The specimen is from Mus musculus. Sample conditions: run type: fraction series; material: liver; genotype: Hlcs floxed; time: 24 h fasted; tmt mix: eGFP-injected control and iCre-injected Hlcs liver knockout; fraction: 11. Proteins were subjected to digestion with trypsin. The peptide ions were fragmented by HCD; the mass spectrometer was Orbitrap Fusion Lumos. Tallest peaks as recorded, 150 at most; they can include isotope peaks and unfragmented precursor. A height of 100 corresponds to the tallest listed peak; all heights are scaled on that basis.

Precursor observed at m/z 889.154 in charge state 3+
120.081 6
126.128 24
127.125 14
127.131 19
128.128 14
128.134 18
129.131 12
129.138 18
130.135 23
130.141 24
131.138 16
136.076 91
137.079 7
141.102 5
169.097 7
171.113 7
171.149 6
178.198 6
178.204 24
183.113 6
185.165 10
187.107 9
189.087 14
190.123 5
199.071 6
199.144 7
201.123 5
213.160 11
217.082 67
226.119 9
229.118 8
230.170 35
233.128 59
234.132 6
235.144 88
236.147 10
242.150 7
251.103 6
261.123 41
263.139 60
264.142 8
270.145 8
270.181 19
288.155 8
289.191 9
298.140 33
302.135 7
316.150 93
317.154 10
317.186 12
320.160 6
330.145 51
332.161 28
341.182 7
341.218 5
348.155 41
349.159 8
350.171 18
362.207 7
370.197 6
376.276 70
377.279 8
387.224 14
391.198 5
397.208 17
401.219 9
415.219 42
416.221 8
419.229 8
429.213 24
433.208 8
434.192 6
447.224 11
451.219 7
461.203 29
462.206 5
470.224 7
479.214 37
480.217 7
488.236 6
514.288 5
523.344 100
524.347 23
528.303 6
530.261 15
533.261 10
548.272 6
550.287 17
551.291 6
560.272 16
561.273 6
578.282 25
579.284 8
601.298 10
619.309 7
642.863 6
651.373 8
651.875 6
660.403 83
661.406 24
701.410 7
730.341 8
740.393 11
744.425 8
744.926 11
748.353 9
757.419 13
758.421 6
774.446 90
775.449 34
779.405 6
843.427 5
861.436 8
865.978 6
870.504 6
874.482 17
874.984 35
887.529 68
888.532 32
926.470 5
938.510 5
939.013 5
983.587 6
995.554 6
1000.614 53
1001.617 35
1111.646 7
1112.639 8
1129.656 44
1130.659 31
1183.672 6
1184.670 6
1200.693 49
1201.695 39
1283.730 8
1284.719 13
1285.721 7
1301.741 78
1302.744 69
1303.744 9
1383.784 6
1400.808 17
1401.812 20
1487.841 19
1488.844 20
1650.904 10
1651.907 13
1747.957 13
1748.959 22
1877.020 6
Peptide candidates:
#1 YVSEVVIGAPYSVTAELLNHFK[TMT6plex] 0.99
Mods: a TMT 6/10/11-plex tag on K22
Matched intensity: 89%
Bonds covered: 18 of 21
Precursor neutral mass: 2664.440 Da
Order taken from the database: Y1-V2, V6-I7, G8-A9
What each peak is: 120.081 F immonium, 126.128 reporter ion, 127.125 reporter ion, 127.131 reporter ion, 128.128 reporter ion, 128.134 reporter ion, 129.131 reporter ion, 129.138 reporter ion, 130.135 reporter ion, 130.141 reporter ion, 131.138 reporter ion, 136.076 Y immonium, 137.079 Y immonium iso1, 141.102 AP-CO internal, 169.097 AP internal, 171.113 IG internal, 171.149 VV-CO internal, 183.113 VT-H2O internal, 185.165 VI-CO internal, 187.107 VS internal, 189.087 SE-CO internal, 199.071 SE-H2O internal, 199.144 VV internal, 201.123 VT internal, 213.160 VI internal, 217.082 SE internal, 226.119 GAP internal, 229.118 EV internal, 230.170 whole tag, 233.128 PY-CO internal, 234.132 PY-CO internal iso1, 235.144 a2, 236.147 a2 iso1, 242.150 IGA internal, 251.103 YS internal, 261.123 PY internal, 263.139 b2, 264.142 b2 iso1, 270.145 SVT-H2O internal, 270.181 VIG internal, 288.155 SVT internal, 298.140 VSE-H2O internal, 302.135 TAE internal, 316.150 VSE internal, 317.154 VSE internal iso1, 330.145 PYS-H2O internal, 332.161 b3-H2O, 341.218 LLN internal, 348.155 PYS internal, 349.159 PYS internal iso1, 350.171 b3, 376.276 y1, 377.279 y1 iso1, 415.219 VSEV internal, 416.221 VSEV internal iso1, 447.224 PYSV internal, 451.219 a4, 461.203 b4-H2O, 462.206 b4-H2O iso1, 479.214 b4, 480.217 b4 iso1, 523.344 y2, 524.347 y2 iso1, 548.272 PYSVT internal, 550.287 a5, 551.291 a5 iso1, 560.272 b5-H2O, 561.273 b5-H2O iso1, 578.282 b5, 579.284 b5 iso1, 619.309 PYSVTA internal, 642.863 y9-NH3++, 651.373 y9++, 651.875 y9++ iso1, 660.403 y3, 661.406 y3 iso1, 744.425 y11++, 744.926 y11++ iso1, 757.419 y4-NH3, 758.421 y4-NH3 iso1, 774.446 y4, 775.449 y4 iso1, 870.504 y5-NH3, 874.482 y13++, 874.984 y13++ iso1, 887.529 y5, 888.532 y5 iso1, 938.510 y15++, 939.013 y15++ iso1, 983.587 y6-NH3, 1000.614 y6, 1001.617 y6 iso1, 1111.646 y7-H2O, 1112.639 y7-NH3, 1129.656 y7, 1130.659 y7 iso1, 1183.672 y8-NH3, 1184.670 y8-NH3 iso1, 1200.693 y8, 1201.695 y8 iso1, 1283.730 y9-H2O, 1284.719 y9-NH3, 1285.721 y9-NH3 iso1, 1301.741 y9, 1302.744 y9 iso1, 1303.744 y9 iso2, 1383.784 y10-NH3, 1400.808 y10, 1401.812 y10 iso1, 1487.841 y11, 1488.844 y11 iso1, 1650.904 y12, 1651.907 y12 iso1, 1747.957 y13, 1748.959 y13 iso1